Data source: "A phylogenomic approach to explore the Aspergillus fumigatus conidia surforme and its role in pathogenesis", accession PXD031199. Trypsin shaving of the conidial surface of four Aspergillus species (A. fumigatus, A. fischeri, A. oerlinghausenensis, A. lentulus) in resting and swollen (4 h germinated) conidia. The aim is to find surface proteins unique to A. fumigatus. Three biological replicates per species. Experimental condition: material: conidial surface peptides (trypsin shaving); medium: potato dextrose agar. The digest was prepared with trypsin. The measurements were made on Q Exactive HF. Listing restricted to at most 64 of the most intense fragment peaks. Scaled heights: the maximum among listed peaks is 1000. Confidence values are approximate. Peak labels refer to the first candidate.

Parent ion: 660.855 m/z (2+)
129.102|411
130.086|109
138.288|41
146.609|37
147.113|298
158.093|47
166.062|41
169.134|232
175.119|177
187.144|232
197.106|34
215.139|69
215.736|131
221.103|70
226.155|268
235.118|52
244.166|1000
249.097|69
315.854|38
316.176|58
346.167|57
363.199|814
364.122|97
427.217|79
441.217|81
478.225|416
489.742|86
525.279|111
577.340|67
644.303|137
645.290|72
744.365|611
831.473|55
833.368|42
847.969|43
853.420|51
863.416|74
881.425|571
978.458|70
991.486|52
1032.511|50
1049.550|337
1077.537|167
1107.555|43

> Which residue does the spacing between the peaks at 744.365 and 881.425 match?
Taking the difference yields 137.060, in agreement with histidine (H), residue mass 137.059.

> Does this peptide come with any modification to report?
No reportable modification.

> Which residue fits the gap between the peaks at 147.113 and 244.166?
Peak-to-peak difference 97.053; matches proline (P), residue mass 97.053.

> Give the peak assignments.
147.11	y1
244.17	y2
577.34	y5
1049.55	y9
525.28	y9^2
215.14	b2
744.37	b7
881.43	b8
441.22	b8^2
489.74	b9^2
1077.54	b10
129.10	y1-H2O
130.09	y1-NH3
226.16	y2-H2O
863.42	b8-H2O
187.14	a2
235.12	int. HP

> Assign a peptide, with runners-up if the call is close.
1. TIGSRNDHPVPK	99%

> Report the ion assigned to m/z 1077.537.
The ion at m/z 1077.537 is b10, corresponding to the first 10 residues (TIGSRNDHPV), charge 1+.

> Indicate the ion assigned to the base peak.
The identity of the m/z 244.166 peak is y2: the last 2 residues (PK), charge 1+.